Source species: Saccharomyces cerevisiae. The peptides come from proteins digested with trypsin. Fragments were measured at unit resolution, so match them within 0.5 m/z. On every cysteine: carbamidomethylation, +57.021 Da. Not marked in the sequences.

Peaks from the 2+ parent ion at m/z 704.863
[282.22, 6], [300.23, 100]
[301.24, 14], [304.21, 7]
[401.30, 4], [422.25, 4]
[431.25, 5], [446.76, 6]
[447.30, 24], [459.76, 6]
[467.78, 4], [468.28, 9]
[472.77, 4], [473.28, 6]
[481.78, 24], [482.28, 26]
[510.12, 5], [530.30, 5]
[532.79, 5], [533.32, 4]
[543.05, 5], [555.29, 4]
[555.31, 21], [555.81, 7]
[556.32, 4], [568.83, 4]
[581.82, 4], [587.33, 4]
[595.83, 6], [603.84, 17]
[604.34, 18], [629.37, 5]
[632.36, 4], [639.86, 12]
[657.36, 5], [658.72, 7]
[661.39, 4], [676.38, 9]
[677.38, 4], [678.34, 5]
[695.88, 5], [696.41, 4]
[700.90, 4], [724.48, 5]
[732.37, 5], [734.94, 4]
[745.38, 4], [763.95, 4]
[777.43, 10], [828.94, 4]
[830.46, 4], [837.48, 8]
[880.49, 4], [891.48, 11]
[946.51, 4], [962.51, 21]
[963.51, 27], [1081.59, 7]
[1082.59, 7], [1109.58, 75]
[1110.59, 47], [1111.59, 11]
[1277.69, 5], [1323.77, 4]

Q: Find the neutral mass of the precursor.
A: The neutral mass is 1407.711 Da, from (m/z − 1.00728) × 2.

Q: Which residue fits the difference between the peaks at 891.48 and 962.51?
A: The interval measures 71.03 and matches alanine (A), residue mass 71.04.

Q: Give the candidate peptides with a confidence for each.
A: ARVDSFTNAFPAI, confident

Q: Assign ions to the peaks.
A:
300.23	y3
447.30	y4
632.36	y6
880.49	y8
676.38	b6
777.43	b7
891.48	b8
962.51	b9
481.78	b9++
1109.58	b10
555.31	b10++
603.84	b11++
1277.69	b12
282.22	y3-H2O
1081.59	a10
695.88	precursor-H2O++
677.38	b6 isotope
1110.59	b10 isotope

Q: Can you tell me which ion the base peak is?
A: m/z 300.23 represents y3, namely the last 3 residues (PAI), charge 1+.

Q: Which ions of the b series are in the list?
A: b6, b7, b8, b9, b10, b11 and b12.

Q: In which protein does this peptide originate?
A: V-type proton ATPase subunit F (VMA7, P39111), residues 79 to 91.

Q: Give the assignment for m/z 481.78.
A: That peak, m/z 481.78, is b9++: the first 9 residues (ARVDSFTNA), charge 2+.